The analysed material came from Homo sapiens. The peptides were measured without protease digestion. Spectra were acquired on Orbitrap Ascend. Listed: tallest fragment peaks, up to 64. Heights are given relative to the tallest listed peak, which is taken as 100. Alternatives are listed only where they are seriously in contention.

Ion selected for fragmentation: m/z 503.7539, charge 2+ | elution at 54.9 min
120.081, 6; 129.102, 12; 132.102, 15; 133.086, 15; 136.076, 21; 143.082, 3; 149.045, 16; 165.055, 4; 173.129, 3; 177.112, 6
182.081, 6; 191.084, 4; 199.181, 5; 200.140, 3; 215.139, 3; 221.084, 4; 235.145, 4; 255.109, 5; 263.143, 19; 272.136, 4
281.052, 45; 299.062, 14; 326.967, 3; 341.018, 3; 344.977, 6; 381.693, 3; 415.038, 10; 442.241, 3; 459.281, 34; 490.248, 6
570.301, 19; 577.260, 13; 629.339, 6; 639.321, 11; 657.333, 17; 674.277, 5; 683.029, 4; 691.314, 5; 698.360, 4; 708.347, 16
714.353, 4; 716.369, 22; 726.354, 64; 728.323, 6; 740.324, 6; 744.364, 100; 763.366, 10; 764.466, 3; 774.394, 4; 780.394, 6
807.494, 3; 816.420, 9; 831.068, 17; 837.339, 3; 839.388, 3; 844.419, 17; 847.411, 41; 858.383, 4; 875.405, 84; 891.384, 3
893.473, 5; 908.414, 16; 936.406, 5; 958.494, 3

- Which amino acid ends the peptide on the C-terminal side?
  The residue is leucine or isoleucine (L/I).

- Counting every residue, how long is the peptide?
  9 residues in total.

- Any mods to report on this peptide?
  No, there is none to report.

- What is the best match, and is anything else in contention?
  DRLGQSSML
Estimated confidence: 0.99

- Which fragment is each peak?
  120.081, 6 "n/a"; 129.102, 12 "n/a"; 132.102, 15 "y1"; 133.086, 15 "n/a"; 136.076, 21 "n/a"; 143.082, 3 "n/a"; 149.045, 16 "n/a"; 165.055, 4 "n/a"; 173.129, 3 "n/a"; 177.112, 6 "n/a"
182.081, 6 "n/a"; 191.084, 4 "n/a"; 199.181, 5 "n/a"; 200.140, 3 "n/a"; 215.139, 3 "n/a"; 221.084, 4 "n/a"; 235.145, 4 "n/a"; 255.109, 5 "b2-NH3"; 263.143, 19 "y2"; 272.136, 4 "b2"
281.052, 45 "n/a"; 299.062, 14 "n/a"; 326.967, 3 "n/a"; 341.018, 3 "n/a"; 344.977, 6 "n/a"; 381.693, 3 "n/a"; 415.038, 10 "n/a"; 442.241, 3 "b4"; 459.281, 34 "n/a"; 490.248, 6 "n/a"
570.301, 19 "b5"; 577.260, 13 "n/a"; 629.339, 6 "a6"; 639.321, 11 "b6-H2O"; 657.333, 17 "b6"; 674.277, 5 "n/a"; 683.029, 4 "n/a"; 691.314, 5 "n/a"; 698.360, 4 "n/a"; 708.347, 16 "n/a"
714.353, 4 "n/a"; 716.369, 22 "a7"; 726.354, 64 "b7-H2O"; 728.323, 6 "n/a"; 740.324, 6 "n/a"; 744.364, 100 "b7"; 763.366, 10 "n/a"; 764.466, 3 "n/a"; 774.394, 4 "n/a"; 780.394, 6 "n/a"
807.494, 3 "n/a"; 816.420, 9 "n/a"; 831.068, 17 "n/a"; 837.339, 3 "n/a"; 839.388, 3 "n/a"; 844.419, 17 "n/a"; 847.411, 41 "a8"; 858.383, 4 "b8-NH3"; 875.405, 84 "b8"; 891.384, 3 "n/a"
893.473, 5 "n/a"; 908.414, 16 "n/a"; 936.406, 5 "n/a"; 958.494, 3 "n/a"

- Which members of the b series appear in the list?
  b2, b4, b5, b6, b7 and b8.

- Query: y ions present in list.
  y1 and y2.

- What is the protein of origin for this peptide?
  Laminin subunit beta-3 (LAMB3, Q13751), residues 1090 to 1098.